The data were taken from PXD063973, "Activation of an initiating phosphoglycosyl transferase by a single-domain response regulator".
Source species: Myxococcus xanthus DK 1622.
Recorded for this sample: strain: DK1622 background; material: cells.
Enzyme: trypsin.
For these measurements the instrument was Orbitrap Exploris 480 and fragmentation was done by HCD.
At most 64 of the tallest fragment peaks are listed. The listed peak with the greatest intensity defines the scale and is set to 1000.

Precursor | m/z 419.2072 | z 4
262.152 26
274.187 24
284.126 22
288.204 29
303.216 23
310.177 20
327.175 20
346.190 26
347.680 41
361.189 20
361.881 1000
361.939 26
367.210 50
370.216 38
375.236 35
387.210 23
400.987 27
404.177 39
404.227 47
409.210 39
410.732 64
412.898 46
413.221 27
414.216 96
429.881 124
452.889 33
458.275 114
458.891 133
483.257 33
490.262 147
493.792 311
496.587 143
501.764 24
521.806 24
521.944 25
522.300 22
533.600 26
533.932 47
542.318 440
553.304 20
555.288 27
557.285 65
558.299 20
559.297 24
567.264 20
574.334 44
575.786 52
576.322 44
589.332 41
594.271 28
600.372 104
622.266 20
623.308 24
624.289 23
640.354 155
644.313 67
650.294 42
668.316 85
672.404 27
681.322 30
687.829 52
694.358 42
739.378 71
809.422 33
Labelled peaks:
557.285 → y4
347.680 → y5^2 +H
575.786 → y9^2
644.313 → y10^2 +H
429.881 → y10^3
687.829 → y11^2 +S
458.891 → y11^3
496.587 → y12^3 +L
567.264 → y9-NH3^2
Candidate: GELSHDEVIHHC(+57.02)LK (90%)
Formula: C71H112N22O23S
Theoretical neutral mass: 1672.7991 Da
Intensity explained: 15%
Backbone bonds with an ion: 6 of 13
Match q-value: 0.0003
Source protein: histidine kinase (MXAN_0095, Q1DG45)
Observed mass: 1672.800 Da
Residues whose order the peaks leave open: G1-E2, D6-I9, H11-K14